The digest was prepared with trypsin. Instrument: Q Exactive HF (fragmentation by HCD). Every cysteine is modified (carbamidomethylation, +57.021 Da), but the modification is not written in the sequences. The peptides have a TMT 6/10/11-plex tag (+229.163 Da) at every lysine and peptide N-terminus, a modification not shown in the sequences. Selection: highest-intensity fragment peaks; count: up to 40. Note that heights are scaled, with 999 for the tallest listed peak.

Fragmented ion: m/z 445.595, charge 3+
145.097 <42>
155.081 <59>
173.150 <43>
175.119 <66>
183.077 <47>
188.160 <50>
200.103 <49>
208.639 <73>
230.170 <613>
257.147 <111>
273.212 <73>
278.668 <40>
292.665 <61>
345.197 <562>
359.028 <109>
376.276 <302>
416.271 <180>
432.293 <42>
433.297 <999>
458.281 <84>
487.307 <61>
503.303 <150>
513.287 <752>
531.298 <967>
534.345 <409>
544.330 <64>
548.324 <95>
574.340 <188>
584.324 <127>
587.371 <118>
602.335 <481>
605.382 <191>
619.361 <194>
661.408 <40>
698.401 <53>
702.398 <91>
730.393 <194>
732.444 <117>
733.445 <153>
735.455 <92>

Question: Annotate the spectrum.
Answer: 433.297 = y2 | 531.298 = b3 | 513.287 = b3-H2O | 230.170 = whole tag | 345.197 = b1 | 602.335 = b4 | 534.345 = y3 | 376.276 = y1 | 730.393 = b5 | 605.382 = y4 | 574.340 = a4 | 416.271 = a2 | 733.445 = y5 | 503.303 = a3 | 584.324 = b4-H2O | 587.371 = y4-H2O | 702.398 = a5 | 208.639 = y2-NH3²⁺ | 200.103 = int AQ

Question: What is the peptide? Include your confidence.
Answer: DVSAQATGK (0.99)

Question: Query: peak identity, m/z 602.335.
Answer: That peak, m/z 602.335, is b4: the first 4 residues (DVSA), charge 1+.

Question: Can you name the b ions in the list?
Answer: b1, b3, b4 and b5.

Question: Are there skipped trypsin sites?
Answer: There are none.